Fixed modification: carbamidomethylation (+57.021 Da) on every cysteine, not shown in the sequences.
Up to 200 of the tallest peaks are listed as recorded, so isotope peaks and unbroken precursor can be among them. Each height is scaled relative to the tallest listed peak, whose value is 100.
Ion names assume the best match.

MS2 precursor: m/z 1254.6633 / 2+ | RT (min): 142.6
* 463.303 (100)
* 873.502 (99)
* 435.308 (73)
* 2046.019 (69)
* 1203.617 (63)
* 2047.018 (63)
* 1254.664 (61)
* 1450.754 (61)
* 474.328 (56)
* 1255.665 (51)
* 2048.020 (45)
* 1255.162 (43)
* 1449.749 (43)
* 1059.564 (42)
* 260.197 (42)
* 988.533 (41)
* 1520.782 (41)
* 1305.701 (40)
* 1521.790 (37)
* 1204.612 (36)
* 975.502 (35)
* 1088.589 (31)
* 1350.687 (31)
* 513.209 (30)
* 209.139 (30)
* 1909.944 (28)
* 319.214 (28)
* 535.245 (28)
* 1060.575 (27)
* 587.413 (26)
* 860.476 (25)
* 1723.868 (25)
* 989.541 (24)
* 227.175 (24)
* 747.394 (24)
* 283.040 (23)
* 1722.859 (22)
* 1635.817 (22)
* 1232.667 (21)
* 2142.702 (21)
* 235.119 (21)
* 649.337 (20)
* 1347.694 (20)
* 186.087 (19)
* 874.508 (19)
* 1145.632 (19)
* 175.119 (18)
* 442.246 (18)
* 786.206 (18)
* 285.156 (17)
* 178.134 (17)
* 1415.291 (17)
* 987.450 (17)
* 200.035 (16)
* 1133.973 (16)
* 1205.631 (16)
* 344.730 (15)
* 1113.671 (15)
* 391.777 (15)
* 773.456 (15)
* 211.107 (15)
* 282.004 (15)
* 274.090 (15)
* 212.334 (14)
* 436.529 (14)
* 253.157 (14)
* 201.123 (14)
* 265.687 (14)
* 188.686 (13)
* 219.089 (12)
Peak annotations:
m/z 260.20: y2
m/z 474.33: y4
m/z 587.41: y5
m/z 873.50: y8
m/z 988.53: y9
m/z 1059.56: y10
m/z 1305.70: y12
m/z 2046.02: y18
m/z 227.18: b2
m/z 463.30: b4
m/z 860.48: b7
m/z 975.50: b8
m/z 1088.59: b9
m/z 1203.62: b10
m/z 1350.69: b11
m/z 1449.75: b12
m/z 1520.78: b13
m/z 1635.82: b14
m/z 435.31: a4
m/z 1254.66: parent 2+
m/z 235.12: int. HP
m/z 513.21: int. PNWD
m/z 874.51: y8 isotope
m/z 989.54: y9 isotope
m/z 1060.58: y10 isotope
m/z 1204.61: b10 isotope
m/z 1255.16: parent 2+ isotope
m/z 1255.67: parent 2+ 2nd isotope
m/z 1450.75: b12 isotope
m/z 1521.79: b13 isotope
m/z 2047.02: y18 isotope
m/z 2048.02: y18 2nd isotope
Candidate: IIVHPNWDIDFVADGNDLTLLK (99%)
Calculated monoisotopic mass: 2507.3060 Da | Mass error: +2.4 ppm | Bonds covered: 13 of 21 | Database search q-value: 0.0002 | Organism: Sparus aurata | Measured neutral mass: 2507.312 Da | Order taken from the database: V3-H4, P5-W7, G15-D17, T19-L20, L21-K22

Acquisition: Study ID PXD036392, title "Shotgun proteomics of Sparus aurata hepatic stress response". The sample material stems from Sparus aurata. Peptides were produced with trypsin as the protease. Instrument used: Q Exactive.